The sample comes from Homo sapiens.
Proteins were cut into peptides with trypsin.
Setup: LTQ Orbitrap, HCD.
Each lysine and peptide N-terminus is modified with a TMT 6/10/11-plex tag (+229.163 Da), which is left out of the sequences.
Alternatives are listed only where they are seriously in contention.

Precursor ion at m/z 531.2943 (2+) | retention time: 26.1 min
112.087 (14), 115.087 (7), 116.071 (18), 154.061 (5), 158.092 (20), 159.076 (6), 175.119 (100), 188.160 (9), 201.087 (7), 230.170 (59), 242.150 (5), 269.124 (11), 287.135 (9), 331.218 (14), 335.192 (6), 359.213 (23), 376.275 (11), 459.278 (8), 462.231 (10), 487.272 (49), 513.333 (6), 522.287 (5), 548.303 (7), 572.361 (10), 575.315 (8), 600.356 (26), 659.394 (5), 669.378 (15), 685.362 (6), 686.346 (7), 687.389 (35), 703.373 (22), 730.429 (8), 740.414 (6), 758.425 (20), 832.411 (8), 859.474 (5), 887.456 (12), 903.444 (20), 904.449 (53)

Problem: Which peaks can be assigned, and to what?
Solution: y1 175.119 | y4 462.231 | y5 575.315 | y6 703.373 | b1 359.213 | b2 487.272 | b3 600.356 | b4 687.389 | b5 758.425 | y1-NH3 158.092 | y2-NH3 287.135 | y6-H2O 685.362 | y6-NH3 686.346 | b4-H2O 669.378 | b5-H2O 740.414 | a1 331.218 | a2 459.278 | a3 572.361 | a4 659.394 | a5 730.429 | precursor-H2O²⁺ 522.287 | internal-SA 159.076 | internal-AE 201.087 | internal-QL 242.150 | Imm-R-NH3 112.087 | whole tag 230.170

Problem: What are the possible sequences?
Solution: EQLSAER - 99%

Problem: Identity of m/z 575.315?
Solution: It is y5 at m/z 575.315: the last 5 residues (LSAER), charge 1+.

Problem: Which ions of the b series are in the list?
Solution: b1, b2, b3, b4 and b5.

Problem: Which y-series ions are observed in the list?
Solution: y1, y4, y5 and y6.

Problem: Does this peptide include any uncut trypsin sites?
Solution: Missed cleavages: none.